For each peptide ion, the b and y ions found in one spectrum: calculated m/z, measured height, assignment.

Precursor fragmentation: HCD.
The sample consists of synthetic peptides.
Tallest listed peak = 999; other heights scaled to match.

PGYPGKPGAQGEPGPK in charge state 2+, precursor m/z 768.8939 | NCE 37
```
'147.113': 32 <y1>
'155.081': 547 <b2>
'244.166': 236 <y2>
'301.187': 124 <y3>
'318.145': 205 <b3>
'398.240': 999 <y4>
'415.198': 54 <b4>
'469.241': 91 <y10^2+>
'472.219': 17 <b5>
'527.282': 28 <y5>
'533.288': 57 <y11^2+>
'584.304': 97 <y6>
'600.314': 54 <b6>
'610.325': 96 <y13^2+>
'712.362': 43 <y7>
'783.400': 42 <y8>
'840.421': 80 <y9>
'937.474': 864 <y10>
'1065.569': 25 <y11>
'1122.590': 72 <y12>
'1139.548': 24 <b12>
'1219.643': 194 <y13>
```

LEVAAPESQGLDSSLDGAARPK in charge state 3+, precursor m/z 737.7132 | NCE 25
```
'147.113': 14 <y1>
'243.134': 24 <b2>
'244.166': 15 <y2>
'342.202': 21 <b3>
'413.239': 121 <b4>
'414.240': 27 <y8^2+>
'484.277': 111 <b5>
'599.362': 39 <y6>
'643.839': 16 <y13^2+>
'707.868': 10 <y14^2+>
'714.389': 19 <y7>
'751.384': 34 <y15^2+>
'815.905': 20 <y16^2+>
'864.432': 999 <y17^2+>
'899.950': 418 <y18^2+>
'914.505': 7 <y9>
'1001.537': 19 <y10>
'1116.564': 11 <y11>
'1286.670': 8 <y13>
```

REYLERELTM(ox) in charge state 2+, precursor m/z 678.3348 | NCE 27
```
'166.053': 667 <y1>
'267.101': 329 <y2>
'286.151': 251 <b2>
'424.225': 182 <b6^2+>
'449.214': 162 <b3>
'488.746': 452 <b7^2+>
'545.288': 255 <b8^2+>
'562.298': 137 <b4>
'595.812': 999 <b9^2+>
'665.329': 410 <y5>
'691.341': 604 <b5>
'1070.519': 269 <y8>
'1199.561': 147 <y9>
```